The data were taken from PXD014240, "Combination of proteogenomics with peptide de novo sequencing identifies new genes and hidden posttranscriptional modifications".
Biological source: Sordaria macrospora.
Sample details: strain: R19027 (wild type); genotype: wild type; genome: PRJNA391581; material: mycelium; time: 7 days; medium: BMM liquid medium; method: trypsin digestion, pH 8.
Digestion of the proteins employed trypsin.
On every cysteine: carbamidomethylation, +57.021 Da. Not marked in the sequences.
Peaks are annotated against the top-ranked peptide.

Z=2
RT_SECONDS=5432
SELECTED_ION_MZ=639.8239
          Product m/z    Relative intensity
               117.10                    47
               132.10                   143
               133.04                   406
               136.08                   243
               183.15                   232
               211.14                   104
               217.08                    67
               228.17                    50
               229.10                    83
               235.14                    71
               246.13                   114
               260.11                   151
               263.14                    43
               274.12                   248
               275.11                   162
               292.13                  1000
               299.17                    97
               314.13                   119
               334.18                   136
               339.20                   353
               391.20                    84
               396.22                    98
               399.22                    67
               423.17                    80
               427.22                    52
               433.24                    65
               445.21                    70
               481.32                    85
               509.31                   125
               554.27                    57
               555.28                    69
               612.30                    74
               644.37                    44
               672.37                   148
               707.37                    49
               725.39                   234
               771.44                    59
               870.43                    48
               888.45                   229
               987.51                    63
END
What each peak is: 132.10 is y1 +L; 292.13 is y2 +C; 391.20 is y3 +V; 554.27 is y4 +Y; 217.08 is b2 +TD; 314.13 is b3 +P; 427.22 is b4 +I; 555.28 is b5 +Q; 612.30 is b6 +G; 725.39 is b7 +L; 888.45 is b8 +Y; 987.51 is b9 +V; 274.12 is y2-H2O; 707.37 is b7-H2O; 870.43 is b8-H2O; 399.22 is a4; 183.15 is internal-PI-CO; 211.14 is internal-PI; 235.14 is internal-YV-CO; 260.11 is internal-VC; 263.14 is internal-YV; 299.17 is internal-IQG; 334.18 is internal-GLY; 339.20 is internal-PIQ; 396.22 is internal-PIQG; 423.17 is internal-YVC; 433.24 is internal-GLYV; 509.31 is internal-PIQGL; 672.37 is internal-PIQGLY; 133.04 is C(cam) immonium; 136.08 is Y immonium
Best match: TDPIQGLYVCL
Assignment confidence: secure, 99%
Other possibilities: n/a
Modifications: only the fixed ones
Bonds covered: 9 of 10
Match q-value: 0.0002
Protein: Uncharacterized protein (SMACR_07978, A0A8S8ZTL5)
Organism: Sordaria macrospora
Precursor neutral mass: 1277.633 Da